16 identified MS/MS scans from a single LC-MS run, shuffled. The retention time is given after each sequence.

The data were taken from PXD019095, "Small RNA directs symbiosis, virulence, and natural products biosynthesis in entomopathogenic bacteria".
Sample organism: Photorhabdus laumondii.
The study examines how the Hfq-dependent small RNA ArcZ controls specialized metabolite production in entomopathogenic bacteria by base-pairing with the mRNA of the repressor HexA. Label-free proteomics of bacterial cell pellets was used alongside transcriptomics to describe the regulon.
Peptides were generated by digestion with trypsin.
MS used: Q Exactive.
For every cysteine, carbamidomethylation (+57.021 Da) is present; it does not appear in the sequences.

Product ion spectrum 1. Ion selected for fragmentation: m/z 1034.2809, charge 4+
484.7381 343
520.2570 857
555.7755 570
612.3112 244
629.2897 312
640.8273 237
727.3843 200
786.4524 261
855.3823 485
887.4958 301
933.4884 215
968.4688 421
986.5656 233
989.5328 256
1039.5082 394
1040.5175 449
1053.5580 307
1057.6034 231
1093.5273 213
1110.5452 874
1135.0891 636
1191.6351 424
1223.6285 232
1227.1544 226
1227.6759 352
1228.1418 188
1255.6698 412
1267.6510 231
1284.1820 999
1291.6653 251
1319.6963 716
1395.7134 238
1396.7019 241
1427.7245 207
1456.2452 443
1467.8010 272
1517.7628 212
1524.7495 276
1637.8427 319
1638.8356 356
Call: VAEQNSPEIAALGSEAGGALYQLQVLEQNLANQSHNITR
Probability correct: 0.99
Fragment annotation:
484.7381 343 ?
520.2570 857 ?
555.7755 570 ?
612.3112 244 ?
629.2897 312 b6
640.8273 237 ?
727.3843 200 y6
786.4524 261 ?
855.3823 485 b8
887.4958 301 ?
933.4884 215 ?
968.4688 421 b9
986.5656 233 ?
989.5328 256 y17^2
1039.5082 394 b10
1040.5175 449 y9
1053.5580 307 y18^2
1057.6034 231 ?
1093.5273 213 b11-NH3
1110.5452 874 b11
1135.0891 636 y19^2
1191.6351 424 y20^2
1223.6285 232 b12
1227.1544 226 y21^2
1227.6759 352 y21^2 iso1
1228.1418 188 ?
1255.6698 412 y22^2
1267.6510 231 y11
1284.1820 999 y23^2
1291.6653 251 ?
1319.6963 716 y24^2
1395.7134 238 y12
1396.7019 241 y12 iso1
1427.7245 207 y26^2
1456.2452 443 y27^2
1467.8010 272 ?
1517.7628 212 ?
1524.7495 276 y13
1637.8427 319 y14
1638.8356 356 y14 iso1
tR = 79.3 min

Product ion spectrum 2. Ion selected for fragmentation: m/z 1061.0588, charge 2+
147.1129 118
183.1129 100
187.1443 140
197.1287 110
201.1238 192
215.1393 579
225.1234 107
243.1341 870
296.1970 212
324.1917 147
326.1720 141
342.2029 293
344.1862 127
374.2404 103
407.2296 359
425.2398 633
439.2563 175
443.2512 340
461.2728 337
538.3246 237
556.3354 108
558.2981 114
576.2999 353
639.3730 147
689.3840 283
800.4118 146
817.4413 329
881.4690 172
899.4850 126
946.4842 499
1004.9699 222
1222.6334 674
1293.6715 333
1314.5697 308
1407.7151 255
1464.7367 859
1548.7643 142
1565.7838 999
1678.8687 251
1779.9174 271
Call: ELVTLTGNAYLEQLDSNIK
Probability correct: 0.99
Fragment annotation:
147.1129 118 y1
183.1129 100 internal VT-H2O
187.1443 140 ?
197.1287 110 ?
201.1238 192 internal VT
215.1393 579 a2
225.1234 107 b2-H2O
243.1341 870 b2
296.1970 212 ?
324.1917 147 b3-H2O
326.1720 141 ?
342.2029 293 b3
344.1862 127 ?
374.2404 103 y3
407.2296 359 ?
425.2398 633 b4-H2O
439.2563 175 ?
443.2512 340 b4
461.2728 337 y4
538.3246 237 b5-H2O
556.3354 108 b5
558.2981 114 ?
576.2999 353 y5
639.3730 147 b6-H2O
689.3840 283 y6
800.4118 146 y7-NH3
817.4413 329 y7
881.4690 172 b9-H2O
899.4850 126 b9
946.4842 499 y8
1004.9699 222 ?
1222.6334 674 y10
1293.6715 333 y11
1314.5697 308 ?
1407.7151 255 y12
1464.7367 859 y13
1548.7643 142 y14-NH3
1565.7838 999 y14
1678.8687 251 y15
1779.9174 271 y16
tR = 64.0 min

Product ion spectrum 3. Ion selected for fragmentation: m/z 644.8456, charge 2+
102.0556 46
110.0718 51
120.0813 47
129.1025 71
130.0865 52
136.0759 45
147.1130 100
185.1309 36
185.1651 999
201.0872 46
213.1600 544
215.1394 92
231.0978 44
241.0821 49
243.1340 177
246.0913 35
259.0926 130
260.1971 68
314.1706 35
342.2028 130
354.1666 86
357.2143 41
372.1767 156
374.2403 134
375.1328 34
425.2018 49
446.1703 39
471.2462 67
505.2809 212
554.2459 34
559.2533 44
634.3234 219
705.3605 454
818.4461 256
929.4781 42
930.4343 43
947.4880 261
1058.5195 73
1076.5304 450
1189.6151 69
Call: VLEELAEMNIK
Probability correct: 0.99
Fragment annotation:
102.0556 46 imm E
110.0718 51 ?
120.0813 47 ?
129.1025 71 y1-H2O
130.0865 52 y1-NH3
136.0759 45 ?
147.1130 100 y1
185.1309 36 internal LA
185.1651 999 a2
201.0872 46 internal AE
213.1600 544 b2
215.1394 92 internal LE-CO
231.0978 44 internal EE-CO
241.0821 49 internal EE-H2O
243.1340 177 internal LE
246.0913 35 internal MN
259.0926 130 internal EE
260.1971 68 y2
314.1706 35 internal ELA
342.2028 130 b3
354.1666 86 internal LEE-H2O
357.2143 41 y3-NH3
372.1767 156 internal LEE
374.2403 134 y3
375.1328 34 internal EMN
425.2018 49 ?
446.1703 39 internal AEMN
471.2462 67 b4
505.2809 212 y4
554.2459 34 ?
559.2533 44 ?
634.3234 219 y5
705.3605 454 y6
818.4461 256 y7
929.4781 42 y8-H2O
930.4343 43 ?
947.4880 261 y8
1058.5195 73 y9-H2O
1076.5304 450 y9
1189.6151 69 y10
tR = 47.0 min

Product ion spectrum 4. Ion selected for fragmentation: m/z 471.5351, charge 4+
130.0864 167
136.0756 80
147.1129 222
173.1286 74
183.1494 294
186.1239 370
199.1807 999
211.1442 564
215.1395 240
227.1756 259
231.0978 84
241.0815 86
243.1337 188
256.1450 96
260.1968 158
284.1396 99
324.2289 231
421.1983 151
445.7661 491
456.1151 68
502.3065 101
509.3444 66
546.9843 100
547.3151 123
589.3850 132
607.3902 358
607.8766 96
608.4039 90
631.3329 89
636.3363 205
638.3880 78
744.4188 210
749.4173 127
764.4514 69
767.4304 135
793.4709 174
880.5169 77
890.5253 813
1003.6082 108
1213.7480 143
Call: LLEEGKPLLPWHPLIK
Probability correct: 0.99
Fragment annotation:
130.0864 167 y1-NH3
136.0756 80 ?
147.1129 222 y1
173.1286 74 ?
183.1494 294 internal PL-CO
186.1239 370 internal GK
199.1807 999 a2
211.1442 564 internal PL
215.1395 240 internal LE-CO
227.1756 259 b2
231.0978 84 ?
241.0815 86 ?
243.1337 188 internal LE
256.1450 96 internal PW-CO
260.1968 158 y2
284.1396 99 internal PW
324.2289 231 internal PLL
421.1983 151 internal PWH
445.7661 491 y7^2
456.1151 68 ?
502.3065 101 y8^2
509.3444 66 ?
546.9843 100 ?
547.3151 123 ?
589.3850 132 ?
607.3902 358 y5
607.8766 96 ?
608.4039 90 y5 iso1
631.3329 89 internal PWHPL
636.3363 205 ?
638.3880 78 ?
744.4188 210 internal PLLPWH
749.4173 127 b7-H2O
764.4514 69 y13^2
767.4304 135 b7
793.4709 174 y6
880.5169 77 b8
890.5253 813 y7
1003.6082 108 y8
1213.7480 143 y10
tR = 53.4 min

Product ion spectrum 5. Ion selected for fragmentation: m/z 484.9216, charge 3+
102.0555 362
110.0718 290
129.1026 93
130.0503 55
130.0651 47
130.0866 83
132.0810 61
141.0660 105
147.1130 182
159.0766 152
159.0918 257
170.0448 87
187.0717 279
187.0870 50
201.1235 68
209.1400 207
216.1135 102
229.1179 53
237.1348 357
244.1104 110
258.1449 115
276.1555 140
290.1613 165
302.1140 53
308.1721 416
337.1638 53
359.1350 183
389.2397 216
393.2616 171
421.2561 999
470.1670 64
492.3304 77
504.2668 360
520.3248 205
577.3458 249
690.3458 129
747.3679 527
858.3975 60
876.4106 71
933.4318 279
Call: HVALVGEGWDLEK
Probability correct: 0.99
Fragment annotation:
102.0555 362 imm E
110.0718 290 imm H
129.1026 93 y1-H2O
130.0503 55 ?
130.0651 47 ?
130.0866 83 y1-NH3
132.0810 61 ?
141.0660 105 ?
147.1130 182 y1
159.0766 152 internal GE-CO
159.0918 257 imm W
170.0448 87 ?
187.0717 279 internal GE
187.0870 50 ?
201.1235 68 internal DL-CO
209.1400 207 a2
216.1135 102 internal GW-CO
229.1179 53 internal DL
237.1348 357 b2
244.1104 110 internal GW
258.1449 115 y2-H2O
276.1555 140 y2
290.1613 165 b3-H2O
302.1140 53 internal WD
308.1721 416 b3
337.1638 53 y5-NH3^2
359.1350 183 internal GWD
389.2397 216 y3
393.2616 171 a4
421.2561 999 b4
470.1670 64 ?
492.3304 77 a5
504.2668 360 y4
520.3248 205 b5
577.3458 249 b6
690.3458 129 y5
747.3679 527 y6
858.3975 60 y7-H2O
876.4106 71 y7
933.4318 279 y8
tR = 40.6 min

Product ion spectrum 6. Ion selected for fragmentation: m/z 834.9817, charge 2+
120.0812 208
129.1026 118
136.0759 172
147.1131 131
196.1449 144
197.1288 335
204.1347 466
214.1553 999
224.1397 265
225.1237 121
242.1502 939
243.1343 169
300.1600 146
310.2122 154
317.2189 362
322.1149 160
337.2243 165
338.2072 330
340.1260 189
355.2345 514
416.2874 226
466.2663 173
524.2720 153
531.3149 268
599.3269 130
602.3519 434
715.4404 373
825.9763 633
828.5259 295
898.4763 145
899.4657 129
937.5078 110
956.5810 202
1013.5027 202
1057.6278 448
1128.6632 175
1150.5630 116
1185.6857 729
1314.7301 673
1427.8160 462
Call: QLIEGATQLLADVLGK
Probability correct: 0.99
Fragment annotation:
120.0812 208 ?
129.1026 118 y1-H2O
136.0759 172 ?
147.1131 131 y1
196.1449 144 ?
197.1288 335 ?
204.1347 466 y2
214.1553 999 a2
224.1397 265 b2-H2O
225.1237 121 b2-NH3
242.1502 939 b2
243.1343 169 internal IE
300.1600 146 internal IEG
310.2122 154 ?
317.2189 362 y3
322.1149 160 ?
337.2243 165 b3-H2O
338.2072 330 b3-NH3
340.1260 189 ?
355.2345 514 b3
416.2874 226 y4
466.2663 173 b4-H2O
524.2720 153 b5-NH3
531.3149 268 y5
599.3269 130 ?
602.3519 434 y6
715.4404 373 y7
825.9763 633 p-H2O^2
828.5259 295 y8
898.4763 145 ?
899.4657 129 ?
937.5078 110 b9-NH3
956.5810 202 y9
1013.5027 202 ?
1057.6278 448 y10
1128.6632 175 y11
1150.5630 116 ?
1185.6857 729 y12
1314.7301 673 y13
1427.8160 462 y14
tR = 78.5 min

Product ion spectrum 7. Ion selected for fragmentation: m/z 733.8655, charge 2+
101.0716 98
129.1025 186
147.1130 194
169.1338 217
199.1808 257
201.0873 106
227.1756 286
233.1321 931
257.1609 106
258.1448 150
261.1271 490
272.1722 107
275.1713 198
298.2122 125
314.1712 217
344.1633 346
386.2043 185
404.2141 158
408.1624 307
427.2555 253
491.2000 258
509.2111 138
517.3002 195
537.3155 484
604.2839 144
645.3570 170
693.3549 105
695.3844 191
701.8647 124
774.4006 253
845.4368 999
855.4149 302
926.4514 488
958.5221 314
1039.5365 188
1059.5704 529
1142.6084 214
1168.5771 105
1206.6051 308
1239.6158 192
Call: M(+15.99)LM(+15.99)TIAEQLEQK
Probability correct: 0.99
Fragment annotation:
101.0716 98 imm Q
129.1025 186 y1-H2O
147.1130 194 y1
169.1338 217 ?
199.1808 257 ?
201.0873 106 internal AE
227.1756 286 ?
233.1321 931 a2
257.1609 106 y2-H2O
258.1448 150 y2-NH3
261.1271 490 b2
272.1722 107 ?
275.1713 198 y2
298.2122 125 ?
314.1712 217 internal IAE
344.1633 346 b3-CH4SO
386.2043 185 y3-H2O
404.2141 158 y3
408.1624 307 b3
427.2555 253 ?
491.2000 258 b4-H2O
509.2111 138 b4
517.3002 195 y4
537.3155 484 ?
604.2839 144 b5-H2O
645.3570 170 y5
693.3549 105 ?
695.3844 191 ?
701.8647 124 p-CH4SO^2
774.4006 253 y6
845.4368 999 y7
855.4149 302 ?
926.4514 488 ?
958.5221 314 y8
1039.5365 188 ?
1059.5704 529 y9
1142.6084 214 y10-CH4SO
1168.5771 105 ?
1206.6051 308 y10
1239.6158 192 ?
tR = 36.6 min

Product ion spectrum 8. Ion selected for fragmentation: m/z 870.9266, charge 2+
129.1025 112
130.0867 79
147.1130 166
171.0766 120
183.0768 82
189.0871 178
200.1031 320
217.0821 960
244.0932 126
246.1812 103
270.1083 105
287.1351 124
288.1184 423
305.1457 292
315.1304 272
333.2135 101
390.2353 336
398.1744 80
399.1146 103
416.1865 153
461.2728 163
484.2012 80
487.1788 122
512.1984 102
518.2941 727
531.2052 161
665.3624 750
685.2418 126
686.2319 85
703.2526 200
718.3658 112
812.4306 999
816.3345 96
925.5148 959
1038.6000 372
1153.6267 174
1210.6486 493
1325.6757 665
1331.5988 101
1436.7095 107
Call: TDAQDGDILFFGAGSVK
Probability correct: 0.99
Fragment annotation:
129.1025 112 y1-H2O
130.0867 79 y1-NH3
147.1130 166 y1
171.0766 120 ?
183.0768 82 ?
189.0871 178 a2
200.1031 320 internal AQ
217.0821 960 b2
244.0932 126 internal QD
246.1812 103 y2
270.1083 105 b3-H2O
287.1351 124 ?
288.1184 423 b3
305.1457 292 ?
315.1304 272 internal DAQ
333.2135 101 y3
390.2353 336 y4
398.1744 80 ?
399.1146 103 ?
416.1865 153 ?
461.2728 163 y5
484.2012 80 ?
487.1788 122 ?
512.1984 102 ?
518.2941 727 y6
531.2052 161 b5
665.3624 750 y7
685.2418 126 b7-H2O
686.2319 85 b7-NH3
703.2526 200 b7
718.3658 112 y14-H2O^2
812.4306 999 y8
816.3345 96 b8
925.5148 959 y9
1038.6000 372 y10
1153.6267 174 y11
1210.6486 493 y12
1325.6757 665 y13
1331.5988 101 ?
1436.7095 107 y14-NH3
tR = 57.6 min

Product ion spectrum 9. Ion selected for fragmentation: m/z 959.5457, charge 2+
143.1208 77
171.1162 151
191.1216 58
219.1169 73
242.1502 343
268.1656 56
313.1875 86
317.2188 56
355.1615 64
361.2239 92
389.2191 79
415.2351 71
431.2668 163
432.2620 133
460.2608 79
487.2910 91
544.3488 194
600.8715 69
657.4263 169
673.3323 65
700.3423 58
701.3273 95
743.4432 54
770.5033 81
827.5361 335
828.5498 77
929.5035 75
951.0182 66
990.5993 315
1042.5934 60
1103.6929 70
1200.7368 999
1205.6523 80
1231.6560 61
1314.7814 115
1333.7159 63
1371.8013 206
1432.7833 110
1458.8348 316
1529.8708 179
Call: GLAFASGNPIYGLIINGLK
Probability correct: 0.99
Fragment annotation:
143.1208 77 internal GL-CO
171.1162 151 internal GL
191.1216 58 internal AF-CO
219.1169 73 internal AF
242.1502 343 b3
268.1656 56 ?
313.1875 86 ?
317.2188 56 y3
355.1615 64 ?
361.2239 92 a4
389.2191 79 b4
415.2351 71 ?
431.2668 163 y4
432.2620 133 a5
460.2608 79 b5
487.2910 91 y9-NH3^2
544.3488 194 y5
600.8715 69 y11^2
657.4263 169 y6
673.3323 65 ?
700.3423 58 b8-H2O
701.3273 95 b8-NH3
743.4432 54 ?
770.5033 81 ?
827.5361 335 y8
828.5498 77 y8 iso1
929.5035 75 ?
951.0182 66 ?
990.5993 315 y9
1042.5934 60 ?
1103.6929 70 y10
1200.7368 999 y11
1205.6523 80 ?
1231.6560 61 ?
1314.7814 115 y12
1333.7159 63 ?
1371.8013 206 y13
1432.7833 110 ?
1458.8348 316 y14
1529.8708 179 y15
tR = 80.0 min

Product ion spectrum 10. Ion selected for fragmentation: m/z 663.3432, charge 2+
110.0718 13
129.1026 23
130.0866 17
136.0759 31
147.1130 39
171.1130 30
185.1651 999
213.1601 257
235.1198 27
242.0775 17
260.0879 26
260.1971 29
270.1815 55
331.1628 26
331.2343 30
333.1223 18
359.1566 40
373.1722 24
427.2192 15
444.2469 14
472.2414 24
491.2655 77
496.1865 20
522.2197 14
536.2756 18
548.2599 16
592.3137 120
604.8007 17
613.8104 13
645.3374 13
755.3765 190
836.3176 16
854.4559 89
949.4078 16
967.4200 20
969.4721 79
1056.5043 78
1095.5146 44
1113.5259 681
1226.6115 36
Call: VIGSDAYTCVLK
Probability correct: 0.99
Fragment annotation:
110.0718 13 ?
129.1026 23 y1-H2O
130.0866 17 y1-NH3
136.0759 31 imm Y
147.1130 39 y1
171.1130 30 internal IG
185.1651 999 a2
213.1601 257 b2
235.1198 27 ?
242.0775 17 internal GSD-H2O
260.0879 26 internal GSD
260.1971 29 y2
270.1815 55 b3
331.1628 26 ?
331.2343 30 ?
333.1223 18 ?
359.1566 40 ?
373.1722 24 internal IGSD
427.2192 15 ?
444.2469 14 a5
472.2414 24 b5
491.2655 77 ?
496.1865 20 internal AYTC
522.2197 14 ?
536.2756 18 ?
548.2599 16 y10-H2O^2
592.3137 120 ?
604.8007 17 y11-H2O^2
613.8104 13 y11^2
645.3374 13 ?
755.3765 190 ?
836.3176 16 ?
854.4559 89 ?
949.4078 16 b9-H2O
967.4200 20 b9
969.4721 79 y8
1056.5043 78 y9
1095.5146 44 y10-H2O
1113.5259 681 y10
1226.6115 36 y11
tR = 35.3 min

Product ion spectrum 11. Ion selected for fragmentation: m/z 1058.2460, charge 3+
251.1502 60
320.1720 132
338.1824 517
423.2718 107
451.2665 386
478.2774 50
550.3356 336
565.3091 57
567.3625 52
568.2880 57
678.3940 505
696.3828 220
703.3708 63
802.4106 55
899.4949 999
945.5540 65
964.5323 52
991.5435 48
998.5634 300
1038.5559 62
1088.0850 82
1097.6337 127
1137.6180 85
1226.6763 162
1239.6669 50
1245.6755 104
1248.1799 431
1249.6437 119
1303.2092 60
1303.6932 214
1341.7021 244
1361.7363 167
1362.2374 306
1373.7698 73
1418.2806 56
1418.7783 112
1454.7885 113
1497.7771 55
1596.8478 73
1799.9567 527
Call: LSHIVQPGLNWKPTFIDEVVPVNVESVR
Probability correct: 0.99
Fragment annotation:
251.1502 60 internal HI
320.1720 132 b3-H2O
338.1824 517 b3
423.2718 107 a4
451.2665 386 b4
478.2774 50 internal HIVQ
550.3356 336 b5
565.3091 57 ?
567.3625 52 ?
568.2880 57 internal PGLNW
678.3940 505 b6
696.3828 220 internal PGLNWK
703.3708 63 y6
802.4106 55 ?
899.4949 999 y8
945.5540 65 b9
964.5323 52 y17^2
991.5435 48 y26^3
998.5634 300 y9
1038.5559 62 b18^2
1088.0850 82 b19^2
1097.6337 127 y10
1137.6180 85 b20^2
1226.6763 162 y11
1239.6669 50 y22-NH3^2
1245.6755 104 b11
1248.1799 431 y22^2
1249.6437 119 ?
1303.2092 60 ?
1303.6932 214 y23-NH3^2
1341.7021 244 y12
1361.7363 167 y24^2
1362.2374 306 y24^2 iso1
1373.7698 73 b12
1418.2806 56 y25^2
1418.7783 112 y25^2 iso1
1454.7885 113 y13
1497.7771 55 ?
1596.8478 73 ?
1799.9567 527 y16
tR = 66.1 min

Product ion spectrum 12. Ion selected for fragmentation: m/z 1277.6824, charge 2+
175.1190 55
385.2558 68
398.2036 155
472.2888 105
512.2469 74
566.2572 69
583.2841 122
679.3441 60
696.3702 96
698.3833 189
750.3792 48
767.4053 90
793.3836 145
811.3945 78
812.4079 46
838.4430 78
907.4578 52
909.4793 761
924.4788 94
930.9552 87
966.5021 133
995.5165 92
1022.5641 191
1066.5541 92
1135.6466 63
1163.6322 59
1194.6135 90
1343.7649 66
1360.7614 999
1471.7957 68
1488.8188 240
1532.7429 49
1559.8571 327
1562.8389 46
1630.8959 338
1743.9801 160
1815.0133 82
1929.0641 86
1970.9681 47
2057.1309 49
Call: EVPTAQNALAAQPQLLPNPESPIR
Probability correct: 0.99
Fragment annotation:
175.1190 55 y1
385.2558 68 y3
398.2036 155 internal PTAQ
472.2888 105 y4
512.2469 74 internal PTAQN
566.2572 69 ?
583.2841 122 internal PTAQNA
679.3441 60 ?
696.3702 96 ?
698.3833 189 y6
750.3792 48 ?
767.4053 90 ?
793.3836 145 b8-H2O
811.3945 78 b8
812.4079 46 b8 iso1
838.4430 78 ?
907.4578 52 b9-NH3
909.4793 761 y8
924.4788 94 b9
930.9552 87 ?
966.5021 133 ?
995.5165 92 b10
1022.5641 191 y9
1066.5541 92 b11
1135.6466 63 y10
1163.6322 59 y22^2
1194.6135 90 b12
1343.7649 66 ?
1360.7614 999 y12
1471.7957 68 y13-NH3
1488.8188 240 y13
1532.7429 49 ?
1559.8571 327 y14
1562.8389 46 ?
1630.8959 338 y15
1743.9801 160 y16
1815.0133 82 y17
1929.0641 86 y18
1970.9681 47 ?
2057.1309 49 y19
tR = 55.2 min

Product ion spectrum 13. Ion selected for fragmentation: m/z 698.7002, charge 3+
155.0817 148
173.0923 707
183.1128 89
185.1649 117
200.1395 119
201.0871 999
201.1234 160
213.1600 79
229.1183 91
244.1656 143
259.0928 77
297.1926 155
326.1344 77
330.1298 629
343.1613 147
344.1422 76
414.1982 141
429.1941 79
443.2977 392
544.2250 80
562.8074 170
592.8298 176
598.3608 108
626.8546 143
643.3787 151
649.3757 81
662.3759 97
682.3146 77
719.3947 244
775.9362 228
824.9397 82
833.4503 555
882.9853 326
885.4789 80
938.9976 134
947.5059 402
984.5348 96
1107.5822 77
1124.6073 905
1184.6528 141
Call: AEEVDLNAKPAANQAEPAKK
Probability correct: 0.99
Fragment annotation:
155.0817 148 ?
173.0923 707 a2
183.1128 89 ?
185.1649 117 ?
200.1395 119 internal AK
201.0871 999 b2
201.1234 160 internal EV-CO
213.1600 79 ?
229.1183 91 internal EV
244.1656 143 ?
259.0928 77 internal EE
297.1926 155 internal AKP
326.1344 77 internal EVD-H2O
330.1298 629 b3
343.1613 147 internal DLN
344.1422 76 internal EVD
414.1982 141 internal DLNA
429.1941 79 b4
443.2977 392 y4
544.2250 80 b5
562.8074 170 y11^2
592.8298 176 ?
598.3608 108 ?
626.8546 143 y12^2
643.3787 151 y6
649.3757 81 ?
662.3759 97 y13^2
682.3146 77 ?
719.3947 244 y14^2
775.9362 228 y15^2
824.9397 82 y16-NH3^2
833.4503 555 y16^2
882.9853 326 y17^2
885.4789 80 y8
938.9976 134 y18-NH3^2
947.5059 402 y18^2
984.5348 96 ?
1107.5822 77 y11-NH3
1124.6073 905 y11
1184.6528 141 ?
tR = 17.0 min

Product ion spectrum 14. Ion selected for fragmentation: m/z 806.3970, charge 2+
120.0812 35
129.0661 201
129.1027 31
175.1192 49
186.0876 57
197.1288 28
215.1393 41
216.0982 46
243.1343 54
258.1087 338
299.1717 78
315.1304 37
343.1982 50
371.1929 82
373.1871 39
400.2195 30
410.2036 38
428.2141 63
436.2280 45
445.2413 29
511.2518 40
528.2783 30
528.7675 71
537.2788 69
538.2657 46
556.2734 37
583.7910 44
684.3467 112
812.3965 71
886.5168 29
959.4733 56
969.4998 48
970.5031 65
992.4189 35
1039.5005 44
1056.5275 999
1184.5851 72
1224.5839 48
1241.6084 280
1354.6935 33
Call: GAELGQPFQFTNFR
Probability correct: 0.99
Fragment annotation:
120.0812 35 imm F
129.0661 201 b2
129.1027 31 ?
175.1192 49 y1
186.0876 57 internal GQ
197.1288 28 ?
215.1393 41 internal EL-CO
216.0982 46 internal TN
243.1343 54 internal EL
258.1087 338 b3
299.1717 78 internal LGQ
315.1304 37 ?
343.1982 50 a4
371.1929 82 b4
373.1871 39 internal QPF
400.2195 30 a5
410.2036 38 b5-H2O
428.2141 63 b5
436.2280 45 y3
445.2413 29 ?
511.2518 40 ?
528.2783 30 a6
528.7675 71 y8^2
537.2788 69 y4
538.2657 46 b6-H2O
556.2734 37 b6
583.7910 44 y9-H2O^2
684.3467 112 y5
812.3965 71 ?
886.5168 29 ?
959.4733 56 y7
969.4998 48 ?
970.5031 65 ?
992.4189 35 ?
1039.5005 44 y8-NH3
1056.5275 999 y8
1184.5851 72 y9
1224.5839 48 y10-NH3
1241.6084 280 y10
1354.6935 33 y11
tR = 55.9 min

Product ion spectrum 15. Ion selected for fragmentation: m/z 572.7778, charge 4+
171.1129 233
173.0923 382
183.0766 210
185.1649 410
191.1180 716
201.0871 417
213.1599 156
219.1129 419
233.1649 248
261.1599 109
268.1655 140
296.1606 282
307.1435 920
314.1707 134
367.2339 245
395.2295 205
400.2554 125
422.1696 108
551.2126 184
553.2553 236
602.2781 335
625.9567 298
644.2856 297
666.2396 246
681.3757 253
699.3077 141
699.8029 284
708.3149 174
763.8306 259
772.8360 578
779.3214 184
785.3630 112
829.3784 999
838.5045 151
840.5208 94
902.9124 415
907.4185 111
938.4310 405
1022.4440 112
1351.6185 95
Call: EALVAFLEQHQDKLDEDCK
Probability correct: 0.99
Fragment annotation:
171.1129 233 internal VA
173.0923 382 a2
183.0766 210 b2-H2O
185.1649 410 internal LV-CO
191.1180 716 internal AF-CO
201.0871 417 b2
213.1599 156 internal LV
219.1129 419 internal AF
233.1649 248 internal FL-CO
261.1599 109 internal FL
268.1655 140 ?
296.1606 282 b3-H2O
307.1435 920 y2
314.1707 134 b3
367.2339 245 ?
395.2295 205 b4-H2O
400.2554 125 ?
422.1696 108 y3
551.2126 184 y4
553.2553 236 y13^3
602.2781 335 y14^3
625.9567 298 y15^3
644.2856 297 y10^2
666.2396 246 y5
681.3757 253 ?
699.3077 141 y11-H2O^2
699.8029 284 y11-NH3^2
708.3149 174 y11^2
763.8306 259 y12-H2O^2
772.8360 578 y12^2
779.3214 184 y6
785.3630 112 ?
829.3784 999 y13^2
838.5045 151 ?
840.5208 94 ?
902.9124 415 y14^2
907.4185 111 y7
938.4310 405 y15^2
1022.4440 112 y8
1351.6185 95 ?
tR = 46.4 min

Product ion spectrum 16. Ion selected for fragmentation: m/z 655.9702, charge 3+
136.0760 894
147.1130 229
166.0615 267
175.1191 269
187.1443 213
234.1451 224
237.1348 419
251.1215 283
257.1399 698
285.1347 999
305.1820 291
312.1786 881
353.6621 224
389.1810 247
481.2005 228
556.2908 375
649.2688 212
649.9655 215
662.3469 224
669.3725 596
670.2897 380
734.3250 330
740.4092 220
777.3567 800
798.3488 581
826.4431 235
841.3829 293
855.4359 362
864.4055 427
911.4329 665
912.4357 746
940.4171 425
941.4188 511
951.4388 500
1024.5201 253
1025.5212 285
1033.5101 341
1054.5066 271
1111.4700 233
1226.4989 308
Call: HFTIGLADCSSDNKDASK
Probability correct: 0.99
Fragment annotation:
136.0760 894 ?
147.1130 229 y1
166.0615 267 ?
175.1191 269 ?
187.1443 213 ?
234.1451 224 y2
237.1348 419 ?
251.1215 283 ?
257.1399 698 a2
285.1347 999 b2
305.1820 291 y3
312.1786 881 ?
353.6621 224 ?
389.1810 247 ?
481.2005 228 ?
556.2908 375 b5
649.2688 212 y12^2
649.9655 215 p-H2O^3
662.3469 224 y6
669.3725 596 b6
670.2897 380 ?
734.3250 330 y14^2
740.4092 220 b7
777.3567 800 ?
798.3488 581 ?
826.4431 235 ?
841.3829 293 y16^2
855.4359 362 b8
864.4055 427 y8
911.4329 665 ?
912.4357 746 ?
940.4171 425 ?
941.4188 511 ?
951.4388 500 y9
1024.5201 253 ?
1025.5212 285 ?
1033.5101 341 ?
1054.5066 271 ?
1111.4700 233 y10
1226.4989 308 y11
Further peaks fit a co-eluting peptide: VHDEPQAYILQNEDHR [z=3] - y1 175.1191, b2 237.1348, y2 312.1786, b4 481.2005, y5 670.2897, b7 777.3567, y6 798.3488, y7 911.4329, b8 940.4171, y8 1024.5201
tR = 24.7 min